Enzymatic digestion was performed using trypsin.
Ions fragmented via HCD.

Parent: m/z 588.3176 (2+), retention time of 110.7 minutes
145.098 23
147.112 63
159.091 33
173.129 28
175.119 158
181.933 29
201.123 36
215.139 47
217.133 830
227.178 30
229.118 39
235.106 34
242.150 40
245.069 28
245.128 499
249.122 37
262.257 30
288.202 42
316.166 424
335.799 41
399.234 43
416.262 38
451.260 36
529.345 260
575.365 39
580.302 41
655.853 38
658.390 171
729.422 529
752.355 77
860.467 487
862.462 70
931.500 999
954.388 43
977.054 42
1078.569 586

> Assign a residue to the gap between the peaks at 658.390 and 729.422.
The separation is 71.032, consistent with alanine (A) at residue mass 71.037.

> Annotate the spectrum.
175.119 y(1), 288.202 y(2), 416.262 y(3), 529.345 y(4), 658.390 y(5), 729.422 y(6), 860.467 y(7), 931.500 y(8), 1078.569 y(9), 245.128 b(2), 316.166 b(3), 399.234 y(3)-NH3, 217.133 a(2), 242.150 internal LQ

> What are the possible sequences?
1. PFAMAELQIR, 0.99

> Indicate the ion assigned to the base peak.
Ion y(8) is the peak at m/z 931.500: the last 8 residues (AMAELQIR), charge 1+.

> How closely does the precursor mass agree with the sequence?
The calculated m/z is 588.3157, so the error is +3.2 ppm.